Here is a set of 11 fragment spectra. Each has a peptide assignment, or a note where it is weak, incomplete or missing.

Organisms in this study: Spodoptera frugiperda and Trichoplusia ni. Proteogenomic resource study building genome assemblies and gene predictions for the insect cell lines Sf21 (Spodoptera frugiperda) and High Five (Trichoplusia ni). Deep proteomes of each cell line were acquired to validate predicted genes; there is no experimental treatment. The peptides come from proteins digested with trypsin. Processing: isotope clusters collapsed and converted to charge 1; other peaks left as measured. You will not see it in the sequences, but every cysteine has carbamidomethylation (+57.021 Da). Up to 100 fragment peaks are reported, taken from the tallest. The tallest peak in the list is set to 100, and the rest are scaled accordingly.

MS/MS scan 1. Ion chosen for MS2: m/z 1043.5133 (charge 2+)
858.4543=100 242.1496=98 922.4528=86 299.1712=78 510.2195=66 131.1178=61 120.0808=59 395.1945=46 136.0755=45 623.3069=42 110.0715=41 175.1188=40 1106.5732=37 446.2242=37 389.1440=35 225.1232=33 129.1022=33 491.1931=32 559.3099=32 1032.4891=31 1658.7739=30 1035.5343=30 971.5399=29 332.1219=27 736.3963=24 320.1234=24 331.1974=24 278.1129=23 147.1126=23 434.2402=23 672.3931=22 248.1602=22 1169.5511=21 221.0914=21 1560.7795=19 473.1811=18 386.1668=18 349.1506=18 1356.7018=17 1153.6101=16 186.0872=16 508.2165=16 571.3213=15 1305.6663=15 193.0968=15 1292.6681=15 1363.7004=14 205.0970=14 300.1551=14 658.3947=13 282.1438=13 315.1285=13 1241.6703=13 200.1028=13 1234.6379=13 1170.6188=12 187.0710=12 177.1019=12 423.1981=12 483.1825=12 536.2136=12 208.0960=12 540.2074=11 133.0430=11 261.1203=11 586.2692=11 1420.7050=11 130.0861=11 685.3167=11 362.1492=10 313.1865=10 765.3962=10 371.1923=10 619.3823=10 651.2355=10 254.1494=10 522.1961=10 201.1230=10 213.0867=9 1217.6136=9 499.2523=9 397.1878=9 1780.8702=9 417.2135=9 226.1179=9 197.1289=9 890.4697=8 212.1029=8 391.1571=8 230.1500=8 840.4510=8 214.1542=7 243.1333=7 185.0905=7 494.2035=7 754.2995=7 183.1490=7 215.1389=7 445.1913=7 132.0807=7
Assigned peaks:
immonium F: 120.08
y1-18: 129.10
y1-17: 130.09
immonium Y: 136.08
y1: 147.11
a2: 214.15
b2-17: 225.12
y2-18: 230.15
b2: 242.15
y2: 248.16
int. GYG: 278.11
b3-17: 282.14
b3: 299.17
int. IGE: 300.16
int. QAI: 313.19
int. DAQ: 315.13
int. GFD: 320.12
y3-64: 331.20
int. QGY: 349.15
int. AIGE: 371.19
int. DAQA: 386.17
y3: 395.19
y4-64: 446.22
y4: 510.22
y5-64: 559.31
y5: 623.31
y6-64: 672.39
y6: 736.40
y8-64: 858.45
y8: 922.45
y9-64: 971.54
y9: 1035.53
y10: 1106.57
y11-17: 1217.61
y11: 1234.64
y12-64: 1241.67
y12: 1305.67
y13-64: 1356.70
y13: 1420.71
y15-64: 1560.78
y17-64: 1780.87
Putative peptide: LQGYGFDAQAIGEIIDM(ox)TK, confident
Residues the ladder does not order: L1-Q2, Y4-F6, G12-E13

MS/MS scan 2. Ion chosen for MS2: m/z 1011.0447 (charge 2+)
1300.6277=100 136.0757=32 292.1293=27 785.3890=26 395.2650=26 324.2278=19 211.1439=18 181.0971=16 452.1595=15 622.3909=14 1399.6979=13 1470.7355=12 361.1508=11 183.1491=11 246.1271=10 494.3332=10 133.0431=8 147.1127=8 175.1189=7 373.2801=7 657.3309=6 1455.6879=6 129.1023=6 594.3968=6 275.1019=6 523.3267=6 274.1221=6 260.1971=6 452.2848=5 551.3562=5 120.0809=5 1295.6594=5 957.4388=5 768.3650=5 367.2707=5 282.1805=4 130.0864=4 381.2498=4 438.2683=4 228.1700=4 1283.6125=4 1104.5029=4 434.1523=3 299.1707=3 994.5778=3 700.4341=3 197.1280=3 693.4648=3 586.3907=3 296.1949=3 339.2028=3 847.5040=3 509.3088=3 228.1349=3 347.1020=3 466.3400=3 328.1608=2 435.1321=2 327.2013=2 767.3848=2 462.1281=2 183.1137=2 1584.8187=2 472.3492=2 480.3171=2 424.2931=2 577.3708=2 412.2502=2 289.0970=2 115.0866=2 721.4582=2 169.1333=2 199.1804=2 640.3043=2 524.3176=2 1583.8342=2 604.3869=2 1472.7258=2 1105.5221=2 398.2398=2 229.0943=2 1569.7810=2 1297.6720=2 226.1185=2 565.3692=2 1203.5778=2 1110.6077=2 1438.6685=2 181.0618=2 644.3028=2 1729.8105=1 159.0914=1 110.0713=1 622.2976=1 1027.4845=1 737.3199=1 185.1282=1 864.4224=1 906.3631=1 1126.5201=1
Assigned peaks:
immonium F: 120.08
y1: 175.12
b3: 228.13
int. VPV: 296.19
int. PLL: 324.23
int. LAVP: 381.25
int. PLLA: 395.27
b5: 438.27
int. PLLAV: 494.33
b6: 551.36
a7: 594.40
b7-18: 604.39
b7: 622.39
y6-17: 640.30
int. PVFGDQ: 644.30
y6: 657.33
a8: 693.46
b8: 721.46
y7-18: 767.38
y7-17: 768.37
y7: 785.39
y9: 957.44
y10: 1104.50
y11: 1203.58
y12-17: 1283.61
y12: 1300.63
y13: 1399.70
y14: 1470.74
y15: 1583.83
Putative peptide: AGVPLLAVPVFGDQPANAER, confident
Residues the ladder does not order: A1-V3, P4-L5, G12-D13, P15-E19

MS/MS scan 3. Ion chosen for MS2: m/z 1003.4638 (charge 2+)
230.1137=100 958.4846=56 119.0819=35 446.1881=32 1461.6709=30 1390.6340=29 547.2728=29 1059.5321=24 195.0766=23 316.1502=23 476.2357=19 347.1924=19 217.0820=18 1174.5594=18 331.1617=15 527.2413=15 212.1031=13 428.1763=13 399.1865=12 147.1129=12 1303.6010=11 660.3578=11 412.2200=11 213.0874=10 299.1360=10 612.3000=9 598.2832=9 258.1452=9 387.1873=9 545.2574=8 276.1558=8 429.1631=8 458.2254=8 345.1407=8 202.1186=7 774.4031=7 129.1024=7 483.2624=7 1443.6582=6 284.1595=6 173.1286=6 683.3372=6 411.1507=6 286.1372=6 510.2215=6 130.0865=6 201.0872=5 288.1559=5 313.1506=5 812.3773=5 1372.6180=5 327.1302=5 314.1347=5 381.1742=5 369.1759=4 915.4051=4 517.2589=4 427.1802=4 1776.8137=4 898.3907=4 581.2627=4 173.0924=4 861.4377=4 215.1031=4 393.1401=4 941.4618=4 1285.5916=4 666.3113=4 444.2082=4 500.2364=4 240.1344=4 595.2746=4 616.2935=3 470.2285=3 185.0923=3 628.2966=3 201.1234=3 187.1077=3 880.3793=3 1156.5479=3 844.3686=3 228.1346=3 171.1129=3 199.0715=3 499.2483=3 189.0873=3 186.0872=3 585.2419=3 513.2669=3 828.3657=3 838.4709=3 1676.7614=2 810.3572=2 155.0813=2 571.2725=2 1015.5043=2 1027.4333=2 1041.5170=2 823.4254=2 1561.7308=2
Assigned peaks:
y1-18: 129.10
y1-17: 130.09
y1: 147.11
int. VA: 171.11
int. AE-28: 173.09
int. PS: 185.09
int. DV-28: 187.11
int. TD-28: 189.09
int. TD-18: 199.07
int. AE: 201.09
a2: 202.12
b2-18: 212.10
b2-17: 213.09
int. DV: 215.10
int. TD: 217.08
int. NL: 228.13
b2: 230.11
y2-18: 258.15
y2: 276.16
int. PSN: 299.14
b3-18: 313.15
b3-17: 314.13
int. TDV: 316.15
int. QTD-18: 327.13
b3: 331.16
int. QTD: 345.14
y3: 347.19
int. TDVA: 387.19
int. PSNL: 412.22
b4-18: 428.18
b4-17: 429.16
int. QTDV: 444.21
b4: 446.19
y4-18: 458.23
y4: 476.24
a5: 517.26
b5-18: 527.24
b5: 545.26
y5: 547.27
b6-18: 598.28
int. PSNLAE: 612.30
b6: 616.29
y6: 660.36
y7: 774.40
y8: 861.44
y9-17: 941.46
y9: 958.48
y10-18: 1041.52
y10: 1059.53
y11-18: 1156.55
y11: 1174.56
y12-18: 1285.59
y12: 1303.60
y13-18: 1372.62
y13: 1390.63
y14-18: 1443.66
y14: 1461.67
y17: 1776.81
Putative peptide: TQTDVASEDTPSNLAEAEK, confident
Residues the ladder does not order: T1-Q2

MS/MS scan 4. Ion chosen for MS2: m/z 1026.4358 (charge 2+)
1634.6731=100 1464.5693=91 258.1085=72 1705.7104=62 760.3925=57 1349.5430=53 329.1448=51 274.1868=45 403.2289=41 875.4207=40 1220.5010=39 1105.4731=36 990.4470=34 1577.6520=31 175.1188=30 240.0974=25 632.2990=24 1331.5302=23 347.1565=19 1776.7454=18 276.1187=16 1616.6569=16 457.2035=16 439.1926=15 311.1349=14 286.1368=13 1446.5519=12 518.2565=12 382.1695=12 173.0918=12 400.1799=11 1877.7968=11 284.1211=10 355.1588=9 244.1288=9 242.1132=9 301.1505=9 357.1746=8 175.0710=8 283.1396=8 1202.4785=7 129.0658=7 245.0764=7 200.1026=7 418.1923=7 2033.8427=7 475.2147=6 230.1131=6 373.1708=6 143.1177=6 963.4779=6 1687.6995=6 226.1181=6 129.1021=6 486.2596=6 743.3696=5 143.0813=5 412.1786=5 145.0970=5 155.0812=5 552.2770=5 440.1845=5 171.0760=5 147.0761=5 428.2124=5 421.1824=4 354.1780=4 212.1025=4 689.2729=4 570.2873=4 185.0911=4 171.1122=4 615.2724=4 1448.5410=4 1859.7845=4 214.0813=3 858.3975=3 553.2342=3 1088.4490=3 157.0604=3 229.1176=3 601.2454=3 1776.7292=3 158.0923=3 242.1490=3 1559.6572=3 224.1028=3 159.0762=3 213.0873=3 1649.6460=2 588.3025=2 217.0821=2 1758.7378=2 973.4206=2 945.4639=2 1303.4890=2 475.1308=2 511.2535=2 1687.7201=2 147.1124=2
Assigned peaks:
int. AG: 129.07
int. AA: 143.08
int. GL-28: 143.12
int. TA-28: 145.10
a2: 147.08
int. TA-18: 155.08
b2-18: 157.06
y1-17: 158.09
int. GL: 171.11
int. TA: 173.09
b2: 175.07
y1: 175.12
int. AAG: 200.10
int. DE-28: 217.08
int. LD: 229.12
int. AGL: 242.15
int. DK: 244.13
int. DE: 245.08
b3-18: 258.11
y2: 274.19
b3: 276.12
int. GLD: 286.14
int. TAAG: 301.15
b4-18: 329.14
b4: 347.16
int. AGLD: 357.17
b5-18: 400.18
y3: 403.23
b5: 418.19
b6-18: 457.20
int. DEDD: 475.13
b6: 475.21
y4: 518.26
b7-18: 570.29
b7: 588.30
y5-17: 615.27
y5: 632.30
y6-17: 743.37
y6: 760.39
y7-17: 858.40
y7: 875.42
y8-17: 973.42
y8: 990.45
y9-17: 1088.45
y9: 1105.47
y10: 1220.50
y11-18: 1331.53
y11: 1349.54
y12-18: 1446.55
y12: 1464.57
y13: 1577.65
y14-18: 1616.66
y14: 1634.67
b16: 1649.65
y15-18: 1687.70
y15: 1705.71
y16-18: 1758.74
y16: 1776.75
y17-18: 1859.78
y17: 1877.80
Putative peptide: SSTAAGLDEDDDDKNDEVR, confident
Protein's organism: Spodoptera frugiperda; Residues the ladder does not order: none

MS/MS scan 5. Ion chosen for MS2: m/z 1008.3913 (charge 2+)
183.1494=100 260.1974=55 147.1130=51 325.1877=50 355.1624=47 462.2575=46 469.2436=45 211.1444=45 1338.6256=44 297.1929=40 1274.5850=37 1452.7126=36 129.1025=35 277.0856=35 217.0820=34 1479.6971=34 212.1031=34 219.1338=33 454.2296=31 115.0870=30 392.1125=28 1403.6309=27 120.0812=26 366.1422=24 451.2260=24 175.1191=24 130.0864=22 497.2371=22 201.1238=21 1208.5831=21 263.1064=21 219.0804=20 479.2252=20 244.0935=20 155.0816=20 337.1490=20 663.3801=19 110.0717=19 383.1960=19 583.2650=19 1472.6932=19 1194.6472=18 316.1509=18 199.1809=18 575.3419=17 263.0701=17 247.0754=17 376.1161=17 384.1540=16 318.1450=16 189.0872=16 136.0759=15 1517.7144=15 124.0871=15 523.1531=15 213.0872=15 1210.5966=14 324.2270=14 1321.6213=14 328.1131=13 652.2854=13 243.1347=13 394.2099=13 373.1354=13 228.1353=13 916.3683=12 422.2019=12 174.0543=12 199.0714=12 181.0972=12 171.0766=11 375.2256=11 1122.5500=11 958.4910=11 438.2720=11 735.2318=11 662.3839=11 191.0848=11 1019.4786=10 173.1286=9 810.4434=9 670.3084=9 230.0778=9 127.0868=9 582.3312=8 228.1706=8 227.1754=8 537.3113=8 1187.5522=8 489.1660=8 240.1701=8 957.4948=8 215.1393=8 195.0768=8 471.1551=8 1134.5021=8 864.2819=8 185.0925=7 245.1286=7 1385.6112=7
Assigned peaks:
b2-64: 199.07
y2-18: 201.12
y2: 219.13
b2: 263.07
y3-18: 316.15
b3-64: 328.11
b3: 392.11
b4: 523.15
b6-18: 735.23
b7-18: 864.28
y10: 1134.50
Putative peptide: DM(ox)EMETEPLNEESMDTV, tentative; alternatively DMEM(ox)ETEPLNEESMDTV, doubtful
The site of the modification is ambiguous.
Protein's organism: Spodoptera frugiperda

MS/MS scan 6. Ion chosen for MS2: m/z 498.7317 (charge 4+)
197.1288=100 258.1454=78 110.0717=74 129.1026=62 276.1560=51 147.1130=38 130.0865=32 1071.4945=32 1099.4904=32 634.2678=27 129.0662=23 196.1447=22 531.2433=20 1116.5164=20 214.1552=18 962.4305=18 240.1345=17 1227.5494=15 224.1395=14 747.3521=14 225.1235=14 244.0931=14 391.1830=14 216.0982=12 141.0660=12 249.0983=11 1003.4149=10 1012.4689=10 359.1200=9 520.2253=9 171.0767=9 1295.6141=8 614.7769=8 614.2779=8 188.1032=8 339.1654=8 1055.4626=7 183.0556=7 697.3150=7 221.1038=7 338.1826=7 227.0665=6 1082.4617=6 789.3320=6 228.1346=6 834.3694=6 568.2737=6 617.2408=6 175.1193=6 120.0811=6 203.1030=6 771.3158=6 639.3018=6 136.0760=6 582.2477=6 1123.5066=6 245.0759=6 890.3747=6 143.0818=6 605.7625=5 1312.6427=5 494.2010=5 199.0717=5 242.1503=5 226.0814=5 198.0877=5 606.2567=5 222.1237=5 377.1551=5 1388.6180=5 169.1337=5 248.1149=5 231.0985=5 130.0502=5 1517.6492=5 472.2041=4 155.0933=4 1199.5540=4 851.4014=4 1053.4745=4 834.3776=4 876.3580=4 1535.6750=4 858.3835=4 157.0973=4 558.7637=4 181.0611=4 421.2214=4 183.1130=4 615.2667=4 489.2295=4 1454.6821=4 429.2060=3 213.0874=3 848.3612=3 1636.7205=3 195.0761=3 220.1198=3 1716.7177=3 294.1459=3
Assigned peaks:
immonium H: 110.07
y1-18: 129.10
y1-17: 130.09
y1: 147.11
int. NT-28: 188.10
int. NT-18: 198.09
int. TE-28: 203.10
int. TE-18: 213.09
a2: 214.16
int. NT: 216.10
b2-18: 224.14
b2-17: 225.12
int. NE-18: 226.08
int. ED-18: 227.07
int. LN: 228.13
int. TE: 231.10
b2: 242.15
int. NE: 244.09
int. ED: 245.08
y2-18: 258.15
y2: 276.16
b3-18: 338.18
b3-17: 339.17
int. NED: 359.12
y3: 391.18
y7-18^2+: 429.21
int. INED: 472.20
y4: 520.23
int. HQHQ: 531.24
b5-18: 568.27
b10-18^2+: 614.28
b10-17^2+: 614.78
y5-17: 617.24
y5: 634.27
y10^2+: 639.30
b6-18: 697.32
y6: 747.35
b7-18: 834.38
y7-17: 858.38
b8-18: 962.43
y8: 1012.47
b9-18: 1099.49
y9-17: 1123.51
b10-18: 1227.55
y11-18: 1388.62
b12-18: 1454.68
y12: 1535.68
y13: 1636.72
Putative peptide: QLNTEEHQHQINEDEK, confident
Protein's organism: Spodoptera frugiperda; Residues the ladder does not order: Q1-L2, H7-Q8, H9-Q10

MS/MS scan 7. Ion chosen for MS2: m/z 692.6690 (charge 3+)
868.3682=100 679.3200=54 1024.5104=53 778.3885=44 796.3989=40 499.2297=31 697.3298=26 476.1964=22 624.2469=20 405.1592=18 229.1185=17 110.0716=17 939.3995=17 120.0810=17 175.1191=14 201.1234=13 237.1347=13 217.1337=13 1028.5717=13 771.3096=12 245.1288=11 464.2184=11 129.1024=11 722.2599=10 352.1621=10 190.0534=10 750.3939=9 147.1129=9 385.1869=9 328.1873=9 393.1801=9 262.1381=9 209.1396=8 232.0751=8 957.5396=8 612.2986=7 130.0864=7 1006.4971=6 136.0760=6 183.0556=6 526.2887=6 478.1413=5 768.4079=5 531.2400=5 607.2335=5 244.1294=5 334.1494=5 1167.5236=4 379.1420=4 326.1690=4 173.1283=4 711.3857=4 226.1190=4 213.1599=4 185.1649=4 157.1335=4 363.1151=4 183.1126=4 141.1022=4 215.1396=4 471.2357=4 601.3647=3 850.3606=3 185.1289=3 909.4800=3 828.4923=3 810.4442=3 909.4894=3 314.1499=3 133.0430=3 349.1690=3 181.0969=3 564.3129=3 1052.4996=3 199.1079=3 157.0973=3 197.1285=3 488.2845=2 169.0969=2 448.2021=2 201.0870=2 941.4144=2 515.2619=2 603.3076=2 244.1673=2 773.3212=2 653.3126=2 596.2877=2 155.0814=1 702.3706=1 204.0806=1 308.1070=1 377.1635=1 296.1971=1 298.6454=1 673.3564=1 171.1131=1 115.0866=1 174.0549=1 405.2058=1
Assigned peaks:
immonium H: 110.07
immonium F: 120.08
y1-18: 129.10
y1-17: 130.09
immonium C(cam): 133.04
int. AP-28: 141.10
y1: 147.11
int. LA-28: 157.13
int. AP: 169.10
int. PT-28: 171.11
int. TV-28: 173.13
int. PT-18: 181.10
int. TV-18: 183.11
int. LA: 185.13
int. VL-28: 185.16
int. PT: 199.11
int. TV: 201.12
int. CA-28: 204.08
a2: 209.14
int. VL: 213.16
int. FP-28: 217.13
int. LD: 229.12
int. CA: 232.08
b2: 237.13
y2-18: 244.13
int. FP: 245.13
y2: 262.14
b5^2+: 298.65
int. FC: 308.11
int. VLD: 328.19
b3-18: 334.15
b6^2+: 349.17
b3: 352.16
int. CAM: 363.12
int. FCA: 379.14
y3: 393.18
int. PFC: 405.16
y4: 464.22
a4: 471.24
int. APFC: 476.20
int. CAMD: 478.14
b4: 499.23
int. PTVLD: 526.29
b5: 596.29
int. PFCAM: 607.23
y5: 624.25
b6-18: 679.32
b6: 697.33
int. PFCAMD: 722.26
a7: 768.41
y6: 771.31
b7-18: 778.39
b7: 796.40
y7-18: 850.36
y7: 868.37
b8: 909.48
y8: 939.40
b9-18: 1006.50
b9: 1024.51
y9: 1052.50
y10: 1167.52
Putative peptide: HVDFPTVLDLAPFCAMDK, confident
Residues the ladder does not order: H1-V2

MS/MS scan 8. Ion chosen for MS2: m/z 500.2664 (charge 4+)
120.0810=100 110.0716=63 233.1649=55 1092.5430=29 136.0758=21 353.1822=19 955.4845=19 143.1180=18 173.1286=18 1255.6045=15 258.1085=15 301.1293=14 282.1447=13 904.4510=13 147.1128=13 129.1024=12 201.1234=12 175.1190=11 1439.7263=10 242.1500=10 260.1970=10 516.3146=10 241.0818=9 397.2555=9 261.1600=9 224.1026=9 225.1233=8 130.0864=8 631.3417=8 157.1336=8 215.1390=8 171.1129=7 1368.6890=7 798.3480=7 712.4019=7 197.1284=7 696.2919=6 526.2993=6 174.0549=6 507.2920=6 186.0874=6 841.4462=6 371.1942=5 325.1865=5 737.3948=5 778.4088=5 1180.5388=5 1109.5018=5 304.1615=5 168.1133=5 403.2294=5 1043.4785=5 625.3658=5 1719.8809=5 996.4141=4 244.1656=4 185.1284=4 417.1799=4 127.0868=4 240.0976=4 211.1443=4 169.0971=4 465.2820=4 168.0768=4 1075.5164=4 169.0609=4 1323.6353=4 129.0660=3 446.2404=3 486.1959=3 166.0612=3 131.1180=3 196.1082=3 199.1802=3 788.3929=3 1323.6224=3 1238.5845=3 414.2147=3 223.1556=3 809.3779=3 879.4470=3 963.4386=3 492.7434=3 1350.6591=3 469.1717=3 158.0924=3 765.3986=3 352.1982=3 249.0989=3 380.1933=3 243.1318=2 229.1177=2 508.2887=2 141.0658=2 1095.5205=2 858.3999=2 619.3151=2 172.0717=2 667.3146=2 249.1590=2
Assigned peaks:
immonium H: 110.07
immonium F: 120.08
y1-18: 129.10
y1-17: 130.09
immonium Y: 136.08
int. GL-28: 143.12
y1: 147.11
int. LA-28: 157.13
int. QG-28: 158.09
int. GL: 171.11
int. LA: 185.13
int. QG: 186.09
int. VE-28: 201.12
int. VE: 229.12
a2: 233.16
int. IQ: 242.15
y2: 260.20
b2: 261.16
int. YH: 301.13
int. EHL: 380.19
y3: 397.26
int. LYH: 414.21
b4: 446.24
y4-18: 508.29
y4: 526.30
y5: 625.37
y6: 712.40
y7: 841.45
y8: 955.48
y9-17: 1075.52
y9: 1092.54
y10-17: 1238.58
y10: 1255.60
y11: 1368.69
y12: 1439.73
y15-18: 1719.88
Putative peptide: FIQGLALYHNESVEHLK, confident
Residues the ladder does not order: F1-I2, Q3-G4

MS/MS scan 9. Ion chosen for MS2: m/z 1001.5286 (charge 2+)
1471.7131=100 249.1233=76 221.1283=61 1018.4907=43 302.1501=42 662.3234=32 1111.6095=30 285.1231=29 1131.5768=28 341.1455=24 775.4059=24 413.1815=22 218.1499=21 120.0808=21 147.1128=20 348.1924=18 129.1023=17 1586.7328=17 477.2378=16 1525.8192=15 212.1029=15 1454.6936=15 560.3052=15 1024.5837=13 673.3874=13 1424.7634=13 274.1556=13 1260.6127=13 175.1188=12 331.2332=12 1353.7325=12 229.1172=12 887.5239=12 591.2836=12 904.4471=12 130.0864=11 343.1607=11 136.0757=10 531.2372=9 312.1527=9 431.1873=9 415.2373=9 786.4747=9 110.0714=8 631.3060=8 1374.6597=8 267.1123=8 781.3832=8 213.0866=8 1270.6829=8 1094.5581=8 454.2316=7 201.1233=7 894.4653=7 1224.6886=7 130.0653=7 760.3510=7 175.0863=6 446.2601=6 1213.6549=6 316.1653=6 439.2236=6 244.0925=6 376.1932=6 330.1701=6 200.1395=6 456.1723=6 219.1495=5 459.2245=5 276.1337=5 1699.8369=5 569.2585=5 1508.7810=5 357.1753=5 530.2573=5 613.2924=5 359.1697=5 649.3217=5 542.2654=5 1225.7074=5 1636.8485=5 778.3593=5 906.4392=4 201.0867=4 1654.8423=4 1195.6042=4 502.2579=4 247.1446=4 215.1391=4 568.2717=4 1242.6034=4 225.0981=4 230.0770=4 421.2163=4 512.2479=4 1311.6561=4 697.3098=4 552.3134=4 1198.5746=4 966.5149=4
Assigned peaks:
immonium H: 110.07
immonium F: 120.08
y1-18: 129.10
y1-17: 130.09
y1: 147.11
y2-18: 200.14
y2-17: 201.12
y2: 218.15
a2: 221.13
b2: 249.12
y3: 331.23
int. IND: 343.16
b3: 348.19
y4: 446.26
b4-18: 459.22
b4: 477.24
y5: 560.31
b6-18: 631.31
b6: 649.32
y6: 673.39
b7-18: 760.35
b7: 778.36
y7: 786.47
y8: 887.52
y9: 1024.58
y10: 1111.61
b11-18: 1198.57
y11: 1224.69
b12-18: 1311.66
y12: 1353.73
y13: 1424.76
y14-17: 1508.78
y14: 1525.82
y15-18: 1636.85
y15: 1654.84
Putative peptide: TFVETAEISHTIINDLAK, confident
Residues the ladder does not order: T1-F2

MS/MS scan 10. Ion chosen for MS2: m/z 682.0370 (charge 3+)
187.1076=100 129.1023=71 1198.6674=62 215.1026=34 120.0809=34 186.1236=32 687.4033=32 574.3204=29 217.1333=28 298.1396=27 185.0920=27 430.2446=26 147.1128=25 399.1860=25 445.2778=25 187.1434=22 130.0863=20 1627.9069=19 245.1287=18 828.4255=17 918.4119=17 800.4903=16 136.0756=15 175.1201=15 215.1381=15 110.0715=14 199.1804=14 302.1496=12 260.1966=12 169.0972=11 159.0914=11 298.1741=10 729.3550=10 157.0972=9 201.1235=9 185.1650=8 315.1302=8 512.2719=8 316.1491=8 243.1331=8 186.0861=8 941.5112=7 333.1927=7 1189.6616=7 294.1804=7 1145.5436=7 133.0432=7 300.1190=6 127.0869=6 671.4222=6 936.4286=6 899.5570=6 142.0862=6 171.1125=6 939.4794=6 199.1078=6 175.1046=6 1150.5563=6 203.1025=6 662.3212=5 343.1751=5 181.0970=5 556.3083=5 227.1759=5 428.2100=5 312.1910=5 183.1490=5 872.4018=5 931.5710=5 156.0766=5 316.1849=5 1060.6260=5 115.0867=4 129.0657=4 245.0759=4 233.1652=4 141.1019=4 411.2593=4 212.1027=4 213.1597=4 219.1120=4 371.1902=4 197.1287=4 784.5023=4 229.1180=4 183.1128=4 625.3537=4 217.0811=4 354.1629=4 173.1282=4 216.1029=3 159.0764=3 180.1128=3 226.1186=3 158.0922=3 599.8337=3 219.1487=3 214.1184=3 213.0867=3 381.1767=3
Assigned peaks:
immonium F: 120.08
y1-18: 129.10
y1-17: 130.09
y1: 147.11
int. PS-28: 157.10
int. GQ-28: 158.09
int. TP-28: 171.11
int. VT-28: 173.13
int. TP-18: 181.10
int. VT-18: 183.11
int. PS: 185.09
int. VL-28: 185.17
int. GQ: 186.09
int. GK: 186.12
a2: 187.11
int. TP: 199.11
int. LI-28: 199.18
int. VT: 201.12
int. TT: 203.10
int. VL: 213.16
b2: 215.10
int. IE-28: 215.14
int. PF-28: 217.13
int. LI: 227.18
int. IE: 243.13
int. PF: 245.13
y2: 260.20
b3-18: 298.14
int. PSD: 300.12
int. PFG: 302.15
int. EGQ: 315.13
b3: 316.15
int. FGK: 333.19
b4-18: 399.19
int. PFGK: 430.24
y4: 445.28
int. PSDVL: 512.27
y5-18: 556.31
y5: 574.32
y11^2+: 599.83
int. PSDVLI: 625.35
y6: 687.40
y7: 800.49
b8-18: 828.43
y8: 899.56
b11: 1145.54
y11: 1198.67
y15: 1627.91
Putative peptide: DVTTPFGKPSDVLIEGQIK, confident
Residues the ladder does not order: D1-V2, P5-K8, P9-D11, G16-Q17

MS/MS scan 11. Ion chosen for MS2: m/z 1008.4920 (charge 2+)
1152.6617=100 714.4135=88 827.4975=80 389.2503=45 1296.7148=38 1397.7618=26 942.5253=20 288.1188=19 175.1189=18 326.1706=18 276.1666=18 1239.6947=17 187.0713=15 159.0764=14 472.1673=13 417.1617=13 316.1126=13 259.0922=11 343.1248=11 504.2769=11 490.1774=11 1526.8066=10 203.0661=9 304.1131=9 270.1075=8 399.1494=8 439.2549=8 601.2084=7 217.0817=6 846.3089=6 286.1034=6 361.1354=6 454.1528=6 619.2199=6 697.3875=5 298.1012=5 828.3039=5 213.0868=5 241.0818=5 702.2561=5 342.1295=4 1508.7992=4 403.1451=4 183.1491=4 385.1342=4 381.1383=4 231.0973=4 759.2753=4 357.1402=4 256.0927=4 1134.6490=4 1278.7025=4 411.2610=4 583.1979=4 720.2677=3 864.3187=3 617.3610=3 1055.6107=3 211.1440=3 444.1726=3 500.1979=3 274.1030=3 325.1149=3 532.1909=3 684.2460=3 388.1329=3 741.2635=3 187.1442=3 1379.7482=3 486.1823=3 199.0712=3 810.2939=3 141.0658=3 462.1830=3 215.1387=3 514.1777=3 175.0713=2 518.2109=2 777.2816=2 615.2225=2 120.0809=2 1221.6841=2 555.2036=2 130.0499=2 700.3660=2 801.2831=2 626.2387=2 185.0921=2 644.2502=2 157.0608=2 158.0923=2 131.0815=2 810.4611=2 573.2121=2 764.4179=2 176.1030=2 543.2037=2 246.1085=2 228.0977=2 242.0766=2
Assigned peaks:
int. TG-28: 131.08
int. TG-18: 141.07
y1-17: 158.09
int. TG: 159.08
a2: 175.07
y1: 175.12
int. PL-28: 183.15
int. SP: 185.09
int. GE: 187.07
int. IT-28: 187.14
int. DT-18: 199.07
b2: 203.07
int. PL: 211.14
int. ET-18: 213.09
int. IT: 215.14
int. DT: 217.08
int. TGS-18: 228.10
int. ET: 231.10
int. EE-18: 241.08
int. TGS: 246.11
int. DTG-18: 256.09
int. EE: 259.09
int. TGE-18: 270.11
int. DTG: 274.10
y2: 276.17
b3-18: 286.10
int. TGE: 288.12
int. GEE-18: 298.10
b3: 304.11
int. GEE: 316.11
int. PLD: 326.17
b4-18: 343.12
b4: 361.14
y3: 389.25
int. DTGE: 403.15
int. TGEE: 417.16
int. PLDL: 439.25
a5: 462.18
b5-18: 472.17
b5: 490.18
y4: 504.28
b6-18: 601.21
y5: 617.36
b6: 619.22
y6-17: 697.39
b7-18: 702.26
y6: 714.41
b7: 720.27
b8-18: 759.28
b8: 777.28
y7: 827.50
b9-18: 846.31
b9: 864.32
y8: 942.53
y9: 1055.61
y10-18: 1134.65
y10: 1152.66
y11-18: 1221.68
y11: 1239.69
y12-18: 1278.70
y12: 1296.71
y13-18: 1379.75
y13: 1397.76
y14-18: 1508.80
y14: 1526.81
Putative peptide: SDTGEETGSPLDLPLDITR, confident
Residues the ladder does not order: S1-D2